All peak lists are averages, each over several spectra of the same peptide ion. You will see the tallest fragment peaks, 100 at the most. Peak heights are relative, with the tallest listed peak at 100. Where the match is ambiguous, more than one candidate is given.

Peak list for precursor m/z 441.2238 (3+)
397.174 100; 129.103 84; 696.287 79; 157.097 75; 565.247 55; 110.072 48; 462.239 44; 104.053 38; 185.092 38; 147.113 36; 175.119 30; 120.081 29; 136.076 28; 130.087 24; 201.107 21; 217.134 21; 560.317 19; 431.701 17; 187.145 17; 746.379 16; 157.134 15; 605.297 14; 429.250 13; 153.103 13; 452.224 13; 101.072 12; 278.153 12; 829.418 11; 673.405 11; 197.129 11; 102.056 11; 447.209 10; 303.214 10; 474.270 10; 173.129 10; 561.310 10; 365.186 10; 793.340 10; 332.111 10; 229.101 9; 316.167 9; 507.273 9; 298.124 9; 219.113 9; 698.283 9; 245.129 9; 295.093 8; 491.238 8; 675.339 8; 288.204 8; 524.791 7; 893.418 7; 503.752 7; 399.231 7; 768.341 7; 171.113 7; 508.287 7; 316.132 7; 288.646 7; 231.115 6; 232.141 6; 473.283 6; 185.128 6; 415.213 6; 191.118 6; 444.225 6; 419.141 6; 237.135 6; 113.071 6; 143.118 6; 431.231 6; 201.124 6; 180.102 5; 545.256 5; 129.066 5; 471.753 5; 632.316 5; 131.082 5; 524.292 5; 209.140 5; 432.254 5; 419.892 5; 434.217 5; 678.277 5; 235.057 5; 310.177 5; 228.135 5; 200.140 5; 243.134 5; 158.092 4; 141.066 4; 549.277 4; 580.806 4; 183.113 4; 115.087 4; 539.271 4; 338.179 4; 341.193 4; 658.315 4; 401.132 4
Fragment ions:
- immonium M, 104.053
- y1, 175.119
- immonium F, 120.081
- a2, 217.134
- y6, 746.379
- b4, 429.250
- y7-CH4SO, 829.418
- immonium E, 102.056
- y7^2, 447.209
- y2, 303.214
- y4, 561.310
- y6-NH3^2, 365.186
- b3, 316.167
- y9-CH4SO^2, 507.273
- b2, 245.129
- y5, 675.339
- y7, 893.418
- y8^2, 503.752
- y7-CH4SO^2, 415.213
- y8-CH4SO^2, 471.753
- y3, 432.254
- prec-CH4SO^3, 419.892
- y1-NH3, 158.092
- y9^2, 539.271
- y5^2, 338.179
- y5-NH3, 658.315
Proposed peptide: PFAIM[+15.9949]ANEEKR (prob. 0.99)
Chemical formula: C57H92N16O18S
Bond coverage: 9 of 10
Residues the ladder does not order: P1-F2

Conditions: Sample organism: Escherichia coli. Note that fragmentation was by HCD.